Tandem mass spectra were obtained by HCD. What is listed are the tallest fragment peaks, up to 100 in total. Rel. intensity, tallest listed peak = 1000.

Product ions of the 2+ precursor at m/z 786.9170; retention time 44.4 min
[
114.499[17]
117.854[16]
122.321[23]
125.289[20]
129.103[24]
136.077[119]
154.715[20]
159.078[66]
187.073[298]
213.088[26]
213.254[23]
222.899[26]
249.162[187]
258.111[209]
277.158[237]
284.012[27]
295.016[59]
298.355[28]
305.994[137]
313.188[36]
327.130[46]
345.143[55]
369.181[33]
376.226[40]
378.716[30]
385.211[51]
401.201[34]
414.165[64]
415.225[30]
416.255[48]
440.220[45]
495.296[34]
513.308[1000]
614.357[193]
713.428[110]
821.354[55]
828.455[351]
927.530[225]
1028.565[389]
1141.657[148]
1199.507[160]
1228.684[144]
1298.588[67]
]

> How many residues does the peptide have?
Its length is 16 residues.

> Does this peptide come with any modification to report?
No modifications to list.

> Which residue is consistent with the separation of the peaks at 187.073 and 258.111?
The residue mass of alanine (A) is 71.037, which matches the gap of 71.038.

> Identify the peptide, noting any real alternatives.
DAASSLTVDVTPPTAK (prob. 99%)

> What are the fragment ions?
129.103 [y(1)-H2O], 159.078 [a(2)], 187.073 [b(2)], 258.111 [b(3)], 327.130 [b(4)-H2O], 345.143 [b(4)], 414.165 [b(5)-H2O], 415.225 [internal-TVDV], 416.255 [y(4)], 495.296 [y(5)-H2O], 513.308 [y(5)], 614.357 [y(6)], 713.428 [y(7)], 828.455 [y(8)], 927.530 [y(9)], 1028.565 [y(10)], 1141.657 [y(11)], 1228.684 [y(12)]

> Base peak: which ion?
The identity of the m/z 513.308 peak is y(5): the last 5 residues (PPTAK), charge 1+.

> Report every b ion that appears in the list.
b2, b3 and b4.

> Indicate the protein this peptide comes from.
Golgi reassembly-stacking protein 2 (GORASP2, Q9H8Y8), residues 405 to 420.

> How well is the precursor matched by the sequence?
Against the calculated m/z of 786.9094, the error is +9.6 ppm.